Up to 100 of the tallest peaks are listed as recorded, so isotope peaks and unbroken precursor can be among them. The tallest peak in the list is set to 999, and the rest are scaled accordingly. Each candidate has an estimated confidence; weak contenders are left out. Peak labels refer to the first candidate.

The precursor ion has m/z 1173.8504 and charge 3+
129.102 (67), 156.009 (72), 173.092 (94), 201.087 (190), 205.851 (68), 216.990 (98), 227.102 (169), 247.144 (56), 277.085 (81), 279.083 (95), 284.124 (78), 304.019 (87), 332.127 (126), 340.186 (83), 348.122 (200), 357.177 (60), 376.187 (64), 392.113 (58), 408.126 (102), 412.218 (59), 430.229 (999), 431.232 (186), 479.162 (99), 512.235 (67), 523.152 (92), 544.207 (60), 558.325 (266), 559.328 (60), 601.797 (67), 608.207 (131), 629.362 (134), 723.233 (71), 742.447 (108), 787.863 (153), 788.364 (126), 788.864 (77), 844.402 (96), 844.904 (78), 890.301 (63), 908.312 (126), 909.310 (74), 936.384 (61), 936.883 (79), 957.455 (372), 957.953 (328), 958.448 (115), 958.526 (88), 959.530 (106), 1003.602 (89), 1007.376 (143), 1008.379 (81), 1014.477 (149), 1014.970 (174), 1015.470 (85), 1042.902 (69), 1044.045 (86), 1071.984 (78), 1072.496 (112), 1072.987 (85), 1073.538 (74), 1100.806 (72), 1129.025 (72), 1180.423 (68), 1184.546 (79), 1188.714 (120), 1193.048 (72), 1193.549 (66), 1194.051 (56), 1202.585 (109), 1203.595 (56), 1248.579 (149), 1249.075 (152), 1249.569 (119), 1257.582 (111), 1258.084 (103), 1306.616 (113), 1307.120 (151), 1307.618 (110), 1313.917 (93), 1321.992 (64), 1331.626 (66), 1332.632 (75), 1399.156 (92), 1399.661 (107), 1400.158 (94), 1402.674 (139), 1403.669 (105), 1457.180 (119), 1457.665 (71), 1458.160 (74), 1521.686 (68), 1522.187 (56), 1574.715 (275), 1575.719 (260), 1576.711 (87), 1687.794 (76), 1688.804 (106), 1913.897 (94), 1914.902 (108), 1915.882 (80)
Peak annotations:
430.229 y4+
558.325 y5+
629.362 y6+
742.447 y7+
958.526 y9+
1073.538 y10+
1202.585 y11+
601.797 y11++
1331.626 y12+
1402.674 y13+
1574.715 y15+
787.863 y15++
1687.794 y16+
844.402 y16++
1913.897 y18+
957.455 y18++
1014.477 y19++
1071.984 y20++
1193.048 y22++
1306.616 y24++
1399.156 y26++
201.087 b2+
348.122 b3+
479.162 b4+
608.207 b5+
723.233 b6+
908.312 b8+
1007.376 b9+
129.102 y1-H2O+
412.218 y4-H2O+
1184.546 y22-NH3++
1248.579 y23-NH3++
284.124 b3-CH4SO+
544.207 b5-CH4SO+
890.301 b8-H2O+
173.092 a2+
227.102 internal PE
277.085 internal EM(ox)
279.083 internal M(ox)M
340.186 internal PEL
357.177 internal VQE
408.126 internal EM(ox)M
512.235 internal PELGD
523.152 internal M(ox)MED
431.232 y4+ isotope
559.328 y5+ isotope
788.364 y15++ isotope
788.864 y15++ 2nd isotope
844.904 y16++ isotope
909.310 b8+ isotope
957.953 y18++ isotope
958.448 y18++ 2nd isotope
959.530 y9+ isotope
1008.379 b9+ isotope
1014.970 y19++ isotope
1015.470 y19++ 2nd isotope
1193.549 y22++ isotope
1194.051 y22++ 2nd isotope
1203.595 y11+ isotope
1249.075 y23-NH3++ isotope
1249.569 y23-NH3++ 2nd isotope
1307.120 y24++ isotope
1307.618 y24++ 2nd isotope
1332.632 y12+ isotope
1399.661 y26++ isotope
1400.158 y26++ 2nd isotope
1403.669 y13+ isotope
1575.719 y15+ isotope
1576.711 y15+ 2nd isotope
1688.804 y16+ isotope
1914.902 y18+ isotope
Match: AEM(ox)MEDGQVQEIDNPELGDAEEDSELAKPGEK - possible / AEMM(ox)EDGQVQEIDNPELGDAEEDSELAKPGEK - possible
The doubt is over which residue is modified.
Protein match: NACHT, LRR and PYD domains-containing protein 7 (NLRP7, Q8WX94); Residues: 89-120; Organism: Homo sapiens; Neutral mass: 3518.529 Da

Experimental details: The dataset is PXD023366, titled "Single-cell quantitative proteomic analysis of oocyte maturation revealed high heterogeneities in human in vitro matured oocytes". Source organism: Homo sapiens. Sample details: material: oocyte (single cell); time: metaphase II; treatment: in vivo maturation. The proteins were cleaved with trypsin. Recorded with HCD fragmentation (instrument: Q Exactive HF).